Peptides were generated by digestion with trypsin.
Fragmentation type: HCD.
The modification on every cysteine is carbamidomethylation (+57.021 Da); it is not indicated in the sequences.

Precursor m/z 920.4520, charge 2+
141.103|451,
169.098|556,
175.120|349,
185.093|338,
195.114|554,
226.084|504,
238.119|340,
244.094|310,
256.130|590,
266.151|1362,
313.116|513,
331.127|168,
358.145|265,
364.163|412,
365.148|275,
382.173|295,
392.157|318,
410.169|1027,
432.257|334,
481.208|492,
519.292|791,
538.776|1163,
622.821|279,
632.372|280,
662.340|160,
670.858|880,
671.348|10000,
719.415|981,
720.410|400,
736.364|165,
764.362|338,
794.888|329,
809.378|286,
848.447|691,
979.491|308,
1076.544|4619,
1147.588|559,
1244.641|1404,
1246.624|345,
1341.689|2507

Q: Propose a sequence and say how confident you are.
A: ENSPAPPAPMQ[Deamidated]SISSGIR (near certain)

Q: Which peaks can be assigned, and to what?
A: int(PA-CO) = 141.103 | int(PA) = 169.098 | y1 = 175.120 | int(SP) = 185.093 | int(PP) = 195.114 | b2-H2O = 226.084 | int(SPA-H2O) = 238.119 | b2 = 244.094 | int(SPA) = 256.130 | int(PAP) = 266.151 | b3-H2O = 313.116 | b3 = 331.127 | int(PMQ[Deamidated]) = 358.145 | b4-H2O = 410.169 | y4 = 432.257 | b5-H2O = 481.208 | y5 = 519.292 | y10(2+) = 538.776 | y12(2+) = 622.821 | y6 = 632.372 | y13-H2O(2+) = 662.340 | y13(2+) = 671.348 | y7 = 719.415 | a8 = 736.364 | b8 = 764.362 | y8 = 848.447 | y9 = 979.491 | y10 = 1076.544 | y11 = 1147.588 | y12 = 1244.641 | y13 = 1341.689